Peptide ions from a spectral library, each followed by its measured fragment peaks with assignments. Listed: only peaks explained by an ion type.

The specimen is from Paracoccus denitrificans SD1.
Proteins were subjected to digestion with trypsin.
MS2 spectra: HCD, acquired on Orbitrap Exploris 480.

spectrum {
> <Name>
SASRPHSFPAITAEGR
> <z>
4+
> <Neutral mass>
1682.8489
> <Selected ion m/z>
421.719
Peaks
120.081|0.25 <immonium F>
131.081|0.15 <a(2)>
141.102|0.14 <int. PA-CO>
145.097|0.20 <int. TA-CO>
157.133|0.23 <int. AI-CO>
158.093|0.13 <y(1)-NH3>
159.077|0.12 <b(2)>
169.097|0.17 <int. PA>
173.092|0.20 <int. TA>
175.119|0.49 <y(1)>
185.129|0.12 <int. AI>
215.114|0.09 <y(2)-NH3>
232.141|0.49 <y(2)>
318.663|0.10 <b(6)++>
353.176|0.13 <b(7)-H2O++>
361.182|0.56 <y(3)>
362.180|0.36 <b(7)++>
426.710|0.39 <b(8)-H2O++>
432.220|0.75 <y(4)>
435.714|0.85 <b(8)++>
484.239|0.43 <b(9)++>
510.754|0.09 <b(10)-H2O++>
519.759|1.00 <b(10)++>
533.269|0.92 <y(5)>
576.300|0.08 <b(11)++>
636.320|0.10 <b(6)>
646.357|0.17 <y(6)>
723.351|0.12 <b(7)>
870.422|0.46 <b(8)>
1038.511|0.08 <b(10)>
}
Match confidence: 99%

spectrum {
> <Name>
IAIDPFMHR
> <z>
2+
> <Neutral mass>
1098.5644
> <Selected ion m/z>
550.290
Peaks
86.097|1.00 <immonium L/I>
104.053|0.02 <immonium M>
110.072|0.10 <immonium H>
120.081|0.10 <immonium F>
157.134|0.28 <a(2)>
175.119|0.15 <y(1)>
185.092|0.02 <int. DP-CO>
185.128|0.31 <b(2)>
201.123|0.17 <int. ID-CO>
213.087|0.02 <int. DP>
229.118|0.06 <int. ID>
245.128|0.02 <int. PF>
300.155|0.04 <int. AID>
312.179|0.03 <y(2)>
344.173|0.19 <y(5)++>
401.685|0.05 <y(6)++>
443.218|0.04 <y(3)>
493.748|0.03 <y(8)++>
590.283|0.04 <y(4)>
670.318|0.03 <y(5)-NH3>
687.339|0.59 <y(5)>
802.368|0.12 <y(6)>
915.449|0.11 <y(7)>
986.487|0.07 <y(8)>
}
Match confidence: 99%